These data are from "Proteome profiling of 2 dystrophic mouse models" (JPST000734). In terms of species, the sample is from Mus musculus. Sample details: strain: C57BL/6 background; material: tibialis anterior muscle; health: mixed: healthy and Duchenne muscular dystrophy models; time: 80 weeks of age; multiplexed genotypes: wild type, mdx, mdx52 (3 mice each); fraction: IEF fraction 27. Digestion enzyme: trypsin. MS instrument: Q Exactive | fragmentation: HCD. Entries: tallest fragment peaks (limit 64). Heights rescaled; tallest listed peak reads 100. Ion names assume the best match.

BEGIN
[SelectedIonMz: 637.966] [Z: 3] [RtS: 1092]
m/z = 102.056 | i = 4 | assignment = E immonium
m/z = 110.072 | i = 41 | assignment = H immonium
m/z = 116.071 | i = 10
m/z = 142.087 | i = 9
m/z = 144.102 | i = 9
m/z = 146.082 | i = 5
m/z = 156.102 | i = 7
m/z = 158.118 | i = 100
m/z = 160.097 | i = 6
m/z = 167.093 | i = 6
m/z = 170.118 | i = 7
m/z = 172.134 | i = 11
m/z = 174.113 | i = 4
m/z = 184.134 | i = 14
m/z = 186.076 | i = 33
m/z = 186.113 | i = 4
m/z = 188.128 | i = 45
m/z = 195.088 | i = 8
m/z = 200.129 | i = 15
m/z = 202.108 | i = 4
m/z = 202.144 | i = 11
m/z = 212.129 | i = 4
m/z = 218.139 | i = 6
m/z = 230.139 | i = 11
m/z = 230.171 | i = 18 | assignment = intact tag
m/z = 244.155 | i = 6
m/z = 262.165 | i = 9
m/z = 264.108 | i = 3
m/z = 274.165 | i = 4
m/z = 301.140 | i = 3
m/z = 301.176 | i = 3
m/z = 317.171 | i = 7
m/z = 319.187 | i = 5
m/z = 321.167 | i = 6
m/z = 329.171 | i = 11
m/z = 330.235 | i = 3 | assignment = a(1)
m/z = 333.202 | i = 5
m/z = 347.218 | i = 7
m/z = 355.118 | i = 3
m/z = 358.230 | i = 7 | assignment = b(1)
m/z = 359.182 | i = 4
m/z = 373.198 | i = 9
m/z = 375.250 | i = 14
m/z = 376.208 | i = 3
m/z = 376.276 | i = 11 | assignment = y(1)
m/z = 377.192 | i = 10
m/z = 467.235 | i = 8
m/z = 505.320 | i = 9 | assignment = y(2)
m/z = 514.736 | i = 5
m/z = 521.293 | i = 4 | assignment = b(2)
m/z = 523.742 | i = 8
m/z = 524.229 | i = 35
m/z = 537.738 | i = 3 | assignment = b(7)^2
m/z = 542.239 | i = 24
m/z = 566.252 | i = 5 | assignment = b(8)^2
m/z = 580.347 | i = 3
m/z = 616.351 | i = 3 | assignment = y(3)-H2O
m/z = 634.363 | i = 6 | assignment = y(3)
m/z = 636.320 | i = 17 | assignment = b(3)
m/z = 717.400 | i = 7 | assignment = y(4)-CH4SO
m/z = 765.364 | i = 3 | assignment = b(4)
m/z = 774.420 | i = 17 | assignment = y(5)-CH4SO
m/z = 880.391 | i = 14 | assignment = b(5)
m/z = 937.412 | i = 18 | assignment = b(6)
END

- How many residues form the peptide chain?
  12 residues.

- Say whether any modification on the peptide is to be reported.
  Yes, the peptide has a TMT 6/10/11-plex tag on the N-terminus, oxidation on M9 and a TMT 6/10/11-plex tag on K12.

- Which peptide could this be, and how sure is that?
  [TMT6plex]-QYDEDGHGM[Oxidation]EEK[TMT6plex] (99%)

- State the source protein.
  Kinesin light chain 4 (Klc4, Q9DBS5), residues 155 to 166.

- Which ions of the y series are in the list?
  y1, y2 and y3.

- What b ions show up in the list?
  b1, b2, b3, b4, b5, b6, b7 and b8.

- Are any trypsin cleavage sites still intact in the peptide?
  No missed cleavages.